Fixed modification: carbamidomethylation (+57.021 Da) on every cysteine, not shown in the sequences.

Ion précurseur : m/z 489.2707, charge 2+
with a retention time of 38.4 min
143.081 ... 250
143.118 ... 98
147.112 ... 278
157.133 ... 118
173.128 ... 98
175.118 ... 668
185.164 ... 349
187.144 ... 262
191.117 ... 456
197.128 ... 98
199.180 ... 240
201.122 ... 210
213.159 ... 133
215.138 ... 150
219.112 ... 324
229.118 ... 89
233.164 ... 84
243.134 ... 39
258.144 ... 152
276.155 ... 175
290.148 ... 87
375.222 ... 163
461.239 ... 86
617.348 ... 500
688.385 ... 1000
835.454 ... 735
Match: AAFAQ[Deamidated]LVEK (0.98)
Mods: deamidation on Q5
Calculated monoisotopic mass: 976.5229 Da
Explained intensity: 76%
Bonds covered: 6 of 8
Residues the ladder does not order: Q5-L6
Peak labels:
mz,ion
143.081,b2
147.112,y1
185.164,int LV-CO
191.117,int AF-CO
201.122,int VE-CO
213.159,int LV
215.138,int Q[Deamidated]L-CO
219.112,int AF
229.118,int VE
243.134,int Q[Deamidated]L
258.144,y2-H2O
276.155,y2
290.148,b3
375.222,y3
461.239,int FAQ[Deamidated]L
617.348,y5
688.385,y6
835.454,y7

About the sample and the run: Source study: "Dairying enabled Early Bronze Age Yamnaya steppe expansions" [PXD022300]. Sample conditions: organism: Homo sapiens; material: dental calculus (ancient). Enzyme used for proteolysis: trypsin. The measurements were made on Q Exactive HF.